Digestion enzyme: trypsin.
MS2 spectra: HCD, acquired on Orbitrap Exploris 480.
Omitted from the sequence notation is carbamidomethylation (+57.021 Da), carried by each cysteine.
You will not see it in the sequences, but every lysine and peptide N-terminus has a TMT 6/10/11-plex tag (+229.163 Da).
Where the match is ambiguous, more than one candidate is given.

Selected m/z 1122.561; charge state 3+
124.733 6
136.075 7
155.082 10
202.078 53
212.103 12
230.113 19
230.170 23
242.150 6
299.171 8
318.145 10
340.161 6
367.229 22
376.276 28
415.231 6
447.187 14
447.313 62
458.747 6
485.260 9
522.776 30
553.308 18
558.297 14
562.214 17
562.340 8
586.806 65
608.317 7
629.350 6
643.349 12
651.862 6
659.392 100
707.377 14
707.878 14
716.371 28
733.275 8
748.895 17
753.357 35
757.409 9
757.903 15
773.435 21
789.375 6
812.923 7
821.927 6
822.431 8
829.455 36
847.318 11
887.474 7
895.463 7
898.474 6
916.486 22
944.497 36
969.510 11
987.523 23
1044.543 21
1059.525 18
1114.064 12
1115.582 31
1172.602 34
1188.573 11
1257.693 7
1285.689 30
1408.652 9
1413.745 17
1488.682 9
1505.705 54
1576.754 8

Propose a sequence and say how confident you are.
1. HWYLSAGAGLQTQFAPGYEDGNNPDAK (99%)

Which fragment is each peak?
376.276 -> y1 +K; 447.313 -> y2 +A; 562.340 -> y3 +D; 659.392 -> y4 +P; 773.435 -> y5 +N; 887.474 -> y6 +N; 944.497 -> y7 +G; 1059.525 -> y8 +D; 1188.573 -> y9 +E; 1408.652 -> y11 +GY; 1505.705 -> y12 +P; 753.357 -> y12^2+; 1576.754 -> y13 +A; 367.229 -> b1 +H; 553.308 -> b2 +W; 716.371 -> b3 +Y; 829.455 -> b4 +L; 415.231 -> b4^2+; 916.486 -> b5 +S; 458.747 -> b5^2+; 987.523 -> b6 +A; 1044.543 -> b7 +G; 522.776 -> b7^2+; 1115.582 -> b8 +A; 558.297 -> b8^2+; 1172.602 -> b9 +G; 586.806 -> b9^2+; 1285.689 -> b10 +L; 643.349 -> b10^2+; 1413.745 -> b11 +Q; 707.377 -> b11^2+; 757.903 -> b12^2+ +T; 821.927 -> b13^2+ +Q; 895.463 -> b14^2+ +F; 1488.682 -> y12-NH3; 898.474 -> b5-H2O; 969.510 -> b6-H2O; 485.260 -> b6-H2O^2+; 748.895 -> b12-H2O^2+; 812.923 -> b13-H2O^2+; 1257.693 -> a10; 155.082 -> internal PG; 212.103 -> internal NP; 230.113 -> internal QT; 242.150 -> internal LQ; 299.171 -> internal GLQ; 318.145 -> internal PGY; 447.187 -> internal PGYE; 562.214 -> internal PGYED; 136.075 -> imm Y; 230.170 -> tag ion; 707.878 -> b11^2+ isotope; 822.431 -> b13^2+ isotope